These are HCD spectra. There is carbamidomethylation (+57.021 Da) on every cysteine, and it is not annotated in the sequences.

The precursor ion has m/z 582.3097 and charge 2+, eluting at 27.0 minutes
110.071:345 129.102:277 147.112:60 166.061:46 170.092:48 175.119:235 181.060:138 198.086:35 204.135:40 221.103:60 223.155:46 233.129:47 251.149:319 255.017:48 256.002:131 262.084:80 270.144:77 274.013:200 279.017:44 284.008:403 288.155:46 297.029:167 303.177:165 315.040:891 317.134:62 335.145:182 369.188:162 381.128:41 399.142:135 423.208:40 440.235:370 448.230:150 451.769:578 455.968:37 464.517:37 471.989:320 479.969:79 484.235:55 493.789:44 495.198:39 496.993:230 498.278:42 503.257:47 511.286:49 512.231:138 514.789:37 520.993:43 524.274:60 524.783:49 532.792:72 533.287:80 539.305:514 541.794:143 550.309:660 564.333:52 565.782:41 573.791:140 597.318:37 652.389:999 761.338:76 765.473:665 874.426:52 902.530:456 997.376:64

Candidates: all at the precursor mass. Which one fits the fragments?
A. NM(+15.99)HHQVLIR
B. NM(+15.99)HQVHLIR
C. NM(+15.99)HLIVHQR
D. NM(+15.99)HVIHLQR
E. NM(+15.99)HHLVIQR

Chosen: C (NM(+15.99)HLIVHQR). b and y ion matches: 6 for A, 6 for B, 11 for C, 7 for D and 7 for E.

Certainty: 99%
Peak assignments: 175.12 (y1), 303.18 (y2), 440.24 (y3), 539.31 (y4), 652.39 (y5), 765.47 (y6), 902.53 (y7), 451.77 (y7 2+), 262.08 (b2), 399.14 (b3), 512.23 (b4), 423.21 (y3-NH3), 198.09 (b2-CH4SO), 335.15 (b3-CH4SO), 448.23 (b4-CH4SO), 495.20 (b4-NH3), 484.24 (a4), 550.31 (precursor-CH4SO 2+), 573.79 (precursor-NH3 2+), 223.16 (int. HL-CO), 251.15 (int. HL), 110.07 (immonium H)